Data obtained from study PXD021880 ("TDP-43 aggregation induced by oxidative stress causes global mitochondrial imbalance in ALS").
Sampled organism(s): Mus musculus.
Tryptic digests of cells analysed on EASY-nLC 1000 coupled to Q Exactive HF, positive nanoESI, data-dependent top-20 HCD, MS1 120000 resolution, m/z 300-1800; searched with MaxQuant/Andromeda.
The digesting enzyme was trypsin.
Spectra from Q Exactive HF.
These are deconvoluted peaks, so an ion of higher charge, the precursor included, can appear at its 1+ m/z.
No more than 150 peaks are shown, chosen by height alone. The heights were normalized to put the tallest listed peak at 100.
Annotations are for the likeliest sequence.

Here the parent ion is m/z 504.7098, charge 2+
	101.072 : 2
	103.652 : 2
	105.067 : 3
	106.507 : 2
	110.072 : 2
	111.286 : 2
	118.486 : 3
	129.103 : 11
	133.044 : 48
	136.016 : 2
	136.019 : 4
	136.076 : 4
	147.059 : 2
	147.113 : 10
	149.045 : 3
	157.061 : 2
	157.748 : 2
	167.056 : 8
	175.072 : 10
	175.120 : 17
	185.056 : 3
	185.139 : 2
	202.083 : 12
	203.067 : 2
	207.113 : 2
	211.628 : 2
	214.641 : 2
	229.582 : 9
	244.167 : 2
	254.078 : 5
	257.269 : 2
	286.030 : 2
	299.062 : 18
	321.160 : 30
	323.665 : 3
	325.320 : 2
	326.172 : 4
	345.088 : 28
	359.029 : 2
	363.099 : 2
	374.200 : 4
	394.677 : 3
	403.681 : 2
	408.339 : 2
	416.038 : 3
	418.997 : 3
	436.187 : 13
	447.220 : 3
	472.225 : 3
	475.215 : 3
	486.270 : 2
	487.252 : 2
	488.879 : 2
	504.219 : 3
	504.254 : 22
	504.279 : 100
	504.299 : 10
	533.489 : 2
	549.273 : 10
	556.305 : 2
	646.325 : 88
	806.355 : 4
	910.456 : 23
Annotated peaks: 147.11: y1 +K, 321.16: y2 +C(+71.04), 436.19: y3 +D, 549.27: y4 +L, 646.33: y5 +P, 323.67: y5²⁺, 806.36: y6 +C(+57.02), 403.68: y6²⁺, 203.07: b2 +DS, 363.10: b3 +C(+57.02), 129.10: y1-H2O, 394.68: y6-H2O²⁺, 185.06: b2-H2O, 345.09: b3-H2O, 175.07: a2, 326.17: internal-PLD, 133.04: imm(C(cam))
Peptide call: DSC(+57.02)PLDC(+71.04)K
Conf.: probable
Modifications: carbamidomethylation on C3 and propionamide on C7 | Formula: C39H65N11O16S2 | Mass error: -0.2 ppm | Bond coverage: 6 of 7 | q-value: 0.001 | Protein: Serine/arginine-rich splicing factor 3 (Srsf3, P84104) | Protein's organism: Mus musculus